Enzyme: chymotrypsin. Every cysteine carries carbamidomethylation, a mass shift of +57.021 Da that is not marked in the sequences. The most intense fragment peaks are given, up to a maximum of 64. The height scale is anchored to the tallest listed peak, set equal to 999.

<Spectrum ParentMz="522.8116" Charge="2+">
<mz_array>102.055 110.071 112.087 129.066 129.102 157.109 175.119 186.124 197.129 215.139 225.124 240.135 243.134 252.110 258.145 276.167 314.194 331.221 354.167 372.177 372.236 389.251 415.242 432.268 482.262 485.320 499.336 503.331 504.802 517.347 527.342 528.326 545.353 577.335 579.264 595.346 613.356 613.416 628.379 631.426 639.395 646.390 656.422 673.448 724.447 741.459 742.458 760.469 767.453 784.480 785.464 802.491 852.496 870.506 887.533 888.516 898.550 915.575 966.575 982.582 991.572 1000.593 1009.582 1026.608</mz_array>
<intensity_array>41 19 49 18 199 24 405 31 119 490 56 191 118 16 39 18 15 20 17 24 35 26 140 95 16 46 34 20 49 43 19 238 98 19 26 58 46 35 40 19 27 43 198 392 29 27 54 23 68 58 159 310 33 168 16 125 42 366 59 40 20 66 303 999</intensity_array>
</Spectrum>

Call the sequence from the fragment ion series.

Precursor m/z = 522.8116, charge = 2+, neutral mass = 1043.609 Da.

y ladder, starting at 19.018 for water plus a proton, read from the C-terminus:
y1 175.119: +156.101 = R
y2 331.221: +156.102 = R
y3 432.268: +101.047 = T
y4 545.353: +113.085 = L/I
y5 673.448: +128.095 = K
y6 802.491: +129.043 = E
y7 915.575: +113.084 = L/I
Taking the last y ion from MH+ leaves 129.04 = E

Reading the b ions from the N-terminus, with a proton (1.007) as the start:
b2 243.134: +242.127 = possibly E + L/I, or K + N (order not shown)
b3 372.177: +129.043 = E
b5 613.356: +241.179 = possibly K + L/I (order not shown)
b7 870.506: +257.150 = possibly E + K, or R + T (order not shown)
From the last b ion to the whole peptide (MH+, less water): 156.10 = R

The peptide matched here is EIEKITRR; its mass is calculated as 1043.609 Da. The mass differences alone cannot distinguish L from I.

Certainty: high, 99%
Fragment matches: 102.055 a(1), 112.087 R-NH3 immonium, 157.109 y(1)-H2O, 175.119 y(1), 215.139 a(2), 225.124 b(2)-H2O, 240.135 int EK-H2O, 243.134 b(2), 258.145 int EK, 314.194 y(2)-NH3, 331.221 y(2), 354.167 b(3)-H2O, 372.177 b(3), 415.242 y(3)-NH3, 432.268 y(3), 482.262 b(4)-H2O, 499.336 int KITR, 527.342 y(4)-H2O, 528.326 y(4)-NH3, 545.353 y(4), 595.346 b(5)-H2O, 613.356 b(5), 656.422 y(5)-NH3, 673.448 y(5), 784.480 y(6)-H2O, 785.464 y(6)-NH3, 802.491 y(6), 852.496 b(7)-H2O, 870.506 b(7), 898.550 y(7)-NH3, 915.575 y(7)